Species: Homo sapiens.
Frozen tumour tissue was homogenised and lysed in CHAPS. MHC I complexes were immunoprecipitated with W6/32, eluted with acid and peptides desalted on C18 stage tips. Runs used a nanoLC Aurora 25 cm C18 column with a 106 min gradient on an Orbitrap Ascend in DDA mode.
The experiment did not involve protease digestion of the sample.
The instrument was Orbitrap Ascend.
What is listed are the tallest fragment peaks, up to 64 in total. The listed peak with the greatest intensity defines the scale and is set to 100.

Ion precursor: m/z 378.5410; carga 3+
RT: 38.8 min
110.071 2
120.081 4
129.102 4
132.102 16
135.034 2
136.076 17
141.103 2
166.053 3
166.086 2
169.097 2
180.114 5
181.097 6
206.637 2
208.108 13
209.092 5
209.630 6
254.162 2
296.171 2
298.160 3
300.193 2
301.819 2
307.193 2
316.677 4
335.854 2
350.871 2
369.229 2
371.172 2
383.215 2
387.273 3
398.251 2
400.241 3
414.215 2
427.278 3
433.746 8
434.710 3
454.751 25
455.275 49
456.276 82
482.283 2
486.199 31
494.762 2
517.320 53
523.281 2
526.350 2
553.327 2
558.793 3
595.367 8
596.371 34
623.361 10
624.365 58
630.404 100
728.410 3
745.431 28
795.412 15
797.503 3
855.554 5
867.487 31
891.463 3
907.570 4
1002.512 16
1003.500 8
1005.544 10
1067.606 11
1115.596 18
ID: QPYDSRRVL (confidence 99%)
Formula: C49H80N16O15 | Monoisotopic mass: 1132.5989 Da | Precursor error: +2.0 ppm | From protein: Protein DOP1B (DOP1B, Q9Y3R5) | Protein's organism: Homo sapiens | Measured neutral mass: 1132.601 Da | Order taken from the database: S5-R6, R7-V8
Ions assigned:
y1 132.102
imm(Y) 136.076
b2-H2O 208.108
b2-NH3 209.092
y5-NH3^2 307.193
y8^3 335.854
b3-H2O 371.172
y3 387.273
int. SRR 400.241
y7^2 454.751
b4-H2O 486.199
y8-NH3^2 494.762
y4-NH3 526.350
y5 630.404
y6-NH3 728.410
y6 745.431
y7-NH3 891.463
b8 1002.512
y8 1005.544